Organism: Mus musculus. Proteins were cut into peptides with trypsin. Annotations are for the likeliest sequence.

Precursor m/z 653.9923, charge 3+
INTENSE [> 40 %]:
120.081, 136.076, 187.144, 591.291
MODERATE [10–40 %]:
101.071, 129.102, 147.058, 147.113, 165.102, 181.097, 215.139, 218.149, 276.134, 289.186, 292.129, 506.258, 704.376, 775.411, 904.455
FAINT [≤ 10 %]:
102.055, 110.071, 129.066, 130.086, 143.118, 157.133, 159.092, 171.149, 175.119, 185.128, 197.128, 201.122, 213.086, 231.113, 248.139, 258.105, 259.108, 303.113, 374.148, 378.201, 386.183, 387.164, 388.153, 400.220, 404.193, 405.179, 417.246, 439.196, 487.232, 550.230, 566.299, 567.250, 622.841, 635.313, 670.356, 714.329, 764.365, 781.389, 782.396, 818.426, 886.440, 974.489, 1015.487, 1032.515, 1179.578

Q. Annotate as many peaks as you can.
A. 147.113 (y(1)) | 218.149 (y(2)) | 289.186 (y(3)) | 417.246 (y(4)) | 591.291 (y(5)) | 704.376 (y(6)) | 775.411 (y(7)) | 904.455 (y(8)) | 1032.515 (y(9)) | 1179.578 (y(10)) | 215.139 (b(2)) | 378.201 (b(3)) | 506.258 (b(4)) | 781.389 (b(6)) | 129.102 (y(1)-H2O) | 130.086 (y(1)-NH3) | 201.122 (y(2)-NH3) | 400.220 (y(4)-NH3) | 886.440 (y(8)-H2O) | 1015.487 (y(9)-NH3) | 197.128 (b(2)-H2O) | 635.313 (b(5)-H2O) | 764.365 (b(6)-NH3) | 187.144 (a(2)) | 157.133 (internal AL-CO) | 185.128 (internal AL) | 248.139 (internal QF-CO) | 276.134 (internal QF) | 292.129 (internal YQ) | 303.113 (internal C(+71.04)Q) | 374.148 (internal C(+71.04)QA) | 387.164 (internal FQE-H2O) | 404.193 (internal QFQ) | 405.179 (internal FQE) | 439.196 (internal YQF) | 487.232 (internal ALC(+71.04)Q) | 101.071 (Imm-Q) | 102.055 (Imm-E) | 120.081 (Imm-F) | 136.076 (Imm-Y)

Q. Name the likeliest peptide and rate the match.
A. TIYQFQFQEALC(+71.04)QAAK
Posterior probability: 0.90

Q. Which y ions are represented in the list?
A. y1, y2, y3, y4, y5, y6, y7, y8, y9 and y10.

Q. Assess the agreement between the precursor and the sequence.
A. theoretical_mz=653.9926; error=-0.5 ppm.